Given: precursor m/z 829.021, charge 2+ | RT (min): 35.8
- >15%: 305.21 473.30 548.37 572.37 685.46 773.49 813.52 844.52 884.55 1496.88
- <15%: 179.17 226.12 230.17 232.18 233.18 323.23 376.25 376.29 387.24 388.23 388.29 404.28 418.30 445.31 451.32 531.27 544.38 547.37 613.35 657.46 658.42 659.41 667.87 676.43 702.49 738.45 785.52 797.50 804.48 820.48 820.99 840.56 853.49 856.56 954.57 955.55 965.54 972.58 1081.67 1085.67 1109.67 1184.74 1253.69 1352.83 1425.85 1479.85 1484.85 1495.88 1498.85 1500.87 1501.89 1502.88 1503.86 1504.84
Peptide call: [TMTpro]-PAVLQAPQPK[TMTpro]
Confidence: 0.99
Monoisotopic mass: 1656.0220 Da; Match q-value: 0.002; Species: Homo sapiens; Neutral mass: 1656.027 Da; Order not shown by the fragments: P1-A2
Peak annotations:
226.12  internal PQ
305.21  whole tag
445.31  a2
451.32  y1
473.30  b2
544.38  a3
548.37  y2
572.37  b3
657.46  a4
658.42  y3-H2O
659.41  y3-NH3
676.43  y3
685.46  b4
773.49  y4
785.52  a5
813.52  b5
844.52  y5
856.56  a6
884.55  b6
955.55  y6-NH3
972.58  y6
1081.67  a8
1085.67  y7
1109.67  b8
1184.74  y8

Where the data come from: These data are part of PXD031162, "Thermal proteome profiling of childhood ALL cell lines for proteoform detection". Biological source: Homo sapiens. Experimental condition: material: cells; health: childhood B cell precursor acute lymphoblastic leukemia; extract: soluble protein after heat treatment; fraction: 56. The proteins had been digested by trypsin. Which instrument and fragmentation? Q Exactive HF and HCD.